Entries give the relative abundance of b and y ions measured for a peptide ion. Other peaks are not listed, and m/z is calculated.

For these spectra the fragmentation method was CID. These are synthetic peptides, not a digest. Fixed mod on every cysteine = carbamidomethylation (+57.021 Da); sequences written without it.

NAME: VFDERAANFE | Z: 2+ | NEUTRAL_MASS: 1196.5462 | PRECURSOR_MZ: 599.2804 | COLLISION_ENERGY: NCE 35
247.144  20 b2
295.129  71 y2
354.177  1 y6²⁺
359.680  1 b6²⁺
362.171  9 b3
395.198  2 b7²⁺
409.172  27 y3
418.698  1 y7²⁺
452.220  7 b8²⁺
476.212  7 y8²⁺
480.209  8 y4
491.214  5 b4
525.754  72 b9²⁺
549.746  17 y9²⁺
551.246  13 y5
647.315  20 b5
707.347  10 y6
718.352  17 b6
789.389  69 b7
836.390  12 y7
903.432  100 b8
951.417  83 y8
1050.500  29 b9
1098.485  4 y9
END

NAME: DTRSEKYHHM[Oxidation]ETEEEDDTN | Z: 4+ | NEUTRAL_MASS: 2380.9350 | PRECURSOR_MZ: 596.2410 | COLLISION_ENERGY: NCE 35
187.095  1 b3²⁺
217.082  3 b2
234.108  2 y2
294.143  1 b7³⁺
295.132  1 b5²⁺
349.135  1 y3
359.180  1 b6²⁺
373.183  1 b3
385.516  1 b9³⁺
434.528  1 b10³⁺
440.712  1 b7²⁺
460.215  1 b4
464.162  1 y4
477.542  3 b11³⁺
501.516  1 y12³⁺
509.241  4 b8²⁺
511.225  3 b12³⁺
554.239  14 b13³⁺
577.771  2 b9²⁺
597.253  1 b14³⁺
640.267  27 b15³⁺
651.288  1 b10²⁺
670.594  1 y16³⁺
678.610  9 b16³⁺
683.241  1 y11²⁺
717.353  100 b6
722.247  1 y6
722.627  1 y17³⁺
756.310  1 y18³⁺
766.333  1 b12²⁺
830.855  1 b13²⁺
833.302  1 y13²⁺
851.290  1 y7
880.416  1 b7
895.376  1 b14²⁺
897.350  1 y14²⁺
952.338  1 y8
959.897  1 b15²⁺
1074.924  1 b17²⁺
1081.380  1 y9
1125.448  1 b18²⁺
END

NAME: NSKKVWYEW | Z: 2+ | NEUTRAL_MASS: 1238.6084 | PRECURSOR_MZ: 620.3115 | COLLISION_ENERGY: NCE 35
202.082  9 b2
205.097  24 y1
229.640  1 b4²⁺
279.174  1 b5²⁺
330.177  6 b3
334.140  18 y2
372.214  2 b6²⁺
453.745  5 b7²⁺
458.272  14 b4
497.203  21 y3
518.267  100 b8²⁺
519.774  28 y7²⁺
557.341  42 b5
563.290  42 y8²⁺
683.282  23 y4
743.420  48 b6
782.351  5 y5
906.483  62 b7
910.446  43 y6
1035.526  41 b8
1038.541  18 y7
1125.573  1 y8
END

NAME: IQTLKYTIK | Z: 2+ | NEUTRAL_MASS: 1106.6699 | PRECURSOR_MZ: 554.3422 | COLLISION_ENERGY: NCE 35
242.150  22 b2
260.197  4 y2
262.658  1 y4²⁺
343.198  8 b3
361.245  3 y3
374.224  1 b6²⁺
383.247  1 y6²⁺
424.747  10 b7²⁺
433.771  9 y7²⁺
456.282  3 b4
481.289  1 b8²⁺
497.800  22 y8²⁺
524.308  18 y4
584.377  1 b5
652.403  11 y5
747.440  4 b6
765.487  18 y6
848.488  13 b7
866.535  100 y7
961.572  14 b8
994.593  2 y8
END

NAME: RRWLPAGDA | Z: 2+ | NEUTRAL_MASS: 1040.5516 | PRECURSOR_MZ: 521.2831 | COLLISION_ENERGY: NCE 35
205.082  1 y2
262.103  1 y3
306.690  1 b4²⁺
313.210  1 b2
333.140  1 y4
355.216  1 b5²⁺
390.735  2 b6²⁺
419.246  2 b7²⁺
430.193  8 y5
443.233  1 y8²⁺
476.759  100 b8²⁺
499.289  2 b3
543.277  1 y6
612.373  3 b4
709.426  1 b5
729.357  1 y7
780.463  1 b6
837.484  1 b7
885.458  1 y8
952.511  1 b8
END